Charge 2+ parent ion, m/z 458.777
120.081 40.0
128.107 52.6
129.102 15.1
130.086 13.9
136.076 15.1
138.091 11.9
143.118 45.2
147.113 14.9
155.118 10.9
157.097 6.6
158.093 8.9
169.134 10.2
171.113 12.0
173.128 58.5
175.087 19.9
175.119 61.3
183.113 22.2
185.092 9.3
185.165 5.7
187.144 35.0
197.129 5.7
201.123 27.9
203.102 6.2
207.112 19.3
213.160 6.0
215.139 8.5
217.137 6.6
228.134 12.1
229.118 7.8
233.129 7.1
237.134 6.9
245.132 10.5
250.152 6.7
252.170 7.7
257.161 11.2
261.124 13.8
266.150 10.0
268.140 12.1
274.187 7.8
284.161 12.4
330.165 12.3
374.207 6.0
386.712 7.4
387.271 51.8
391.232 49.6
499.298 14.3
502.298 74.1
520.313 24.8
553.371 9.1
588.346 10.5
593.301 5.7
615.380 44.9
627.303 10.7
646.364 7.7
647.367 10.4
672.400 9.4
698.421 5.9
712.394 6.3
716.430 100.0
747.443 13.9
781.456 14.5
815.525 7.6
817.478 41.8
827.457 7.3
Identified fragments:
y1: 175.12
y2: 274.19
y3: 387.27
y4: 502.30
y5: 615.38
y6: 716.43
y7: 817.48
b2: 201.12
y1-NH3: 158.09
y2-NH3: 257.16
y6-H2O: 698.42
b2-H2O: 183.11
b3-H2O: 284.16
a2: 173.13
int TT-H2O: 185.09
int IV-CO: 185.17
int TL-CO: 187.14
int TL-H2O: 197.13
int TT: 203.10
int IV: 213.16
int TL: 215.14
int LD: 229.12
int TLD: 330.17
Likeliest peptide: VTTLDIVR (99%)
Modifications: none | Molecular formula: C40H73N11O13 | Intensity explained: 51% | Bonds covered: 7 of 7 | Source protein: Malate dehydrogenase, mitochondrial (Mdh2, P08249) | Protein's organism: Mus musculus | Precursor neutral mass: 915.539 Da | Termini: one end was not made by the enzyme | Order not shown by the fragments: none

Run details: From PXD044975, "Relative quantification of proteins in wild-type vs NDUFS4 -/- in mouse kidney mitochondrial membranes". Sample organism: Mus musculus. Experimental condition: material: kidney mitochondrial membranes; genotype: wild type; health: healthy; time: age 4-5 weeks. Digested with trypsin. Data were collected with HCD fragmentation on Q Exactive HF.